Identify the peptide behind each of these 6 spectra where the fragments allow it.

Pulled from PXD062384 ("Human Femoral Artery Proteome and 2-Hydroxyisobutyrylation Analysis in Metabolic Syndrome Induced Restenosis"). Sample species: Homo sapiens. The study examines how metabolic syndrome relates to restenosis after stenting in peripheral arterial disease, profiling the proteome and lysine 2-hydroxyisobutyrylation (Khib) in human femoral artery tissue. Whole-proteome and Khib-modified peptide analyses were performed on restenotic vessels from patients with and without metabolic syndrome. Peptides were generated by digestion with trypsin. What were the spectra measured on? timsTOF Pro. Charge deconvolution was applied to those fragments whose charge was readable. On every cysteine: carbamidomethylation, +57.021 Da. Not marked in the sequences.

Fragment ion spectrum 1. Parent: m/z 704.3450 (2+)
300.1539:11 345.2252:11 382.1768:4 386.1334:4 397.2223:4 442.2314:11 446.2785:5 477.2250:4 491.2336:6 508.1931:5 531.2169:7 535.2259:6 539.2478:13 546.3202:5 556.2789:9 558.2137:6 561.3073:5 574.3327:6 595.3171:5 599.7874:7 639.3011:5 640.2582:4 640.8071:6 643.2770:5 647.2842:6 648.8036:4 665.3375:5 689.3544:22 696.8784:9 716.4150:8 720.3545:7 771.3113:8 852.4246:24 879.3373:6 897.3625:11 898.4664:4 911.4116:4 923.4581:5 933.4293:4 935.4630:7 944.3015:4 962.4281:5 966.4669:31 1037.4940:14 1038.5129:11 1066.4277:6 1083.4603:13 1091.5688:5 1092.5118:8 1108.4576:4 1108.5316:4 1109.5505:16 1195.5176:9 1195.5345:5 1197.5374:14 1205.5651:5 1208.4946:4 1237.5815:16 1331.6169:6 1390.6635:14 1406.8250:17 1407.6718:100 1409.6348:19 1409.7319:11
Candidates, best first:
  AVEAANYQDTIGR	very high
Fragment ions: 300.1539 -> b3 | 345.2252 -> y3 | 442.2314 -> b5 | 446.2785 -> y4 | 539.2478 -> b6-NH3 | 556.2789 -> b6 | 561.3073 -> y5 | 689.3544 -> y6 | 852.4246 -> y7 | 962.4281 -> b9 | 966.4669 -> y8 | 1037.4940 -> y9 | 1108.5316 -> y10 | 1237.5815 -> y11

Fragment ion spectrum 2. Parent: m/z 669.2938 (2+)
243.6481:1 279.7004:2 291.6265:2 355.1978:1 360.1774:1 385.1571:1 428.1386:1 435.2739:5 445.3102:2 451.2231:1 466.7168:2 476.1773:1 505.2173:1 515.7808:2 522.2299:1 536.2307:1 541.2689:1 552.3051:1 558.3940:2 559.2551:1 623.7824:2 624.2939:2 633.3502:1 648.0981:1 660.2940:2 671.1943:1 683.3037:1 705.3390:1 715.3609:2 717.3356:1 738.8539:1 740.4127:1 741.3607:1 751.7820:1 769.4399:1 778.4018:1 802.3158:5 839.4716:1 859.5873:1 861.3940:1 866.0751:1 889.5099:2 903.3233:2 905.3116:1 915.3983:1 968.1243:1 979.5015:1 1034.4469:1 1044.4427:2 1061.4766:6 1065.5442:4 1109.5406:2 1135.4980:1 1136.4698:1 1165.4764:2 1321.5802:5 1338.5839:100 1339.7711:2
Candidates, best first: no peptide assigned

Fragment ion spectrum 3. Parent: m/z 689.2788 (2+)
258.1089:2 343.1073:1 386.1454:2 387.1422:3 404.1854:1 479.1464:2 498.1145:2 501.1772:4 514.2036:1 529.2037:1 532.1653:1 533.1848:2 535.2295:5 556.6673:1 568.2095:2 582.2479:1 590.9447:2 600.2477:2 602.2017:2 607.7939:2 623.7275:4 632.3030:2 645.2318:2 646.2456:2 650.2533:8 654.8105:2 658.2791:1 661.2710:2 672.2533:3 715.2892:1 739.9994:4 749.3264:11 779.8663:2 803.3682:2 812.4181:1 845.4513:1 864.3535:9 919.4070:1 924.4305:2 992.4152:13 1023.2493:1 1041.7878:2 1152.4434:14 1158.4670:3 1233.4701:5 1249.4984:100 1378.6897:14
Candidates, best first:
  GAPCQDVDECAR	very high
Fragment ions: 386.1454 -> b4 | 501.1772 -> int(PCQD) | 514.2036 -> b5 | 535.2295 -> y4 | 568.2095 -> y9-NH3++ | 600.2477 -> int(PCQDV) | 650.2533 -> y5 | 749.3264 -> y6 | 864.3535 -> y7 | 992.4152 -> y8 | 1152.4434 -> y9 | 1249.4984 -> y10

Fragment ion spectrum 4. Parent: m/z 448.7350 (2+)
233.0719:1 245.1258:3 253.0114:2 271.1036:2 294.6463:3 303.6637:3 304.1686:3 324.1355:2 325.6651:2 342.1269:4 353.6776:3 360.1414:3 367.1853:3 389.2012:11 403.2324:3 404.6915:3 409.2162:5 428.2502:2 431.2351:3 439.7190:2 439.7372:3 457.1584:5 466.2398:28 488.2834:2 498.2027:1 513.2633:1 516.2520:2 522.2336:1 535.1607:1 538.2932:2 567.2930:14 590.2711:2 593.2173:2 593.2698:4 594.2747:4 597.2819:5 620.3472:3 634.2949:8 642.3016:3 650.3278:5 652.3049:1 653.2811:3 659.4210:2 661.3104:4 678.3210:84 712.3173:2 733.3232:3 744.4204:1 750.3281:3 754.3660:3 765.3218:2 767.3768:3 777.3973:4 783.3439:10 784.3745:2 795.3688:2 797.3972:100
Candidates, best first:
  VFT[-18.0106]TGFSR	high
Fragment ions: 245.1258 -> y2-NH3 | 325.6651 -> y6++ | 403.2324 -> a4 | 409.2162 -> y3 | 431.2351 -> b4 | 439.7372 -> prec-H2O++ | 466.2398 -> y4 | 567.2930 -> y5 | 650.3278 -> y6 | 797.3972 -> y7

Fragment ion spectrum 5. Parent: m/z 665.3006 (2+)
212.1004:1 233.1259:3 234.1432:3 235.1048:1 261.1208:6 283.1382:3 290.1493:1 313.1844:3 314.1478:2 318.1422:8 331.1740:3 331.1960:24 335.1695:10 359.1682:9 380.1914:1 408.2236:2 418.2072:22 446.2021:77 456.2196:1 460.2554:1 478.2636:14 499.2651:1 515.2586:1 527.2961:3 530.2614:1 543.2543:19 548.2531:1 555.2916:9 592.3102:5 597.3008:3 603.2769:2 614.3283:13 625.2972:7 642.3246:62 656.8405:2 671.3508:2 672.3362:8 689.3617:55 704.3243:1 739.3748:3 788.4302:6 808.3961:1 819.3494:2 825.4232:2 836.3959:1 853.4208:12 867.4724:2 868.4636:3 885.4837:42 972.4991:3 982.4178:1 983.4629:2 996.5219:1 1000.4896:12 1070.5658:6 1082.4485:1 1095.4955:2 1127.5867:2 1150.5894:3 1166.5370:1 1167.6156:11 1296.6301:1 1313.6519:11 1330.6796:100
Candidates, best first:
  YALYDASFETK and a sodium ion in place of a proton (+21.982 Da), position not fixed by the fragments	low
Fragment ions: 235.1048 -> b2 | 548.2531 -> y9++ | 704.3243 -> y6 | 819.3494 -> y7 | 982.4178 -> y8 | 1082.4485 -> b9 | 1095.4955 -> y9 | 1166.5370 -> y10

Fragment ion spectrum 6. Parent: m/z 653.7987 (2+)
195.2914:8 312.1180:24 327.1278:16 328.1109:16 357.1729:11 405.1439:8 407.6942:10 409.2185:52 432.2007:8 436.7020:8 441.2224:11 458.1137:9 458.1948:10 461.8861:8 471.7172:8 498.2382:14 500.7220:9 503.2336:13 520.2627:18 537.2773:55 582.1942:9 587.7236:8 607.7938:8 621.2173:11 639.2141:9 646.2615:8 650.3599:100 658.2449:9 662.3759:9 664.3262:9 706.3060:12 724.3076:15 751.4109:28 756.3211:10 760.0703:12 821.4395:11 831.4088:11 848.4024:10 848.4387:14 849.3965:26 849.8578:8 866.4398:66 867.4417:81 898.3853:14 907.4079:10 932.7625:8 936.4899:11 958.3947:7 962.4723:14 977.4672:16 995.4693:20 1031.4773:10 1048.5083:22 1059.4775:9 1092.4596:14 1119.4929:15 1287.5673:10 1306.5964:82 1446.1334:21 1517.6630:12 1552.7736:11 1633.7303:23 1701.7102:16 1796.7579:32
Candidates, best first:
  EEAEN[-17.0265]TLQSFR	moderate
Fragment ions: 312.1180 -> b3-H2O | 409.2185 -> y3 | 537.2773 -> y4 | 650.3599 -> y5 | 751.4109 -> y6 | 831.4088 -> y7-NH3 | 848.4387 -> y7 | 898.3853 -> b8 | 977.4672 -> y8 | 1031.4773 -> y9-NH3 | 1048.5083 -> y9 | 1306.5964 -> prec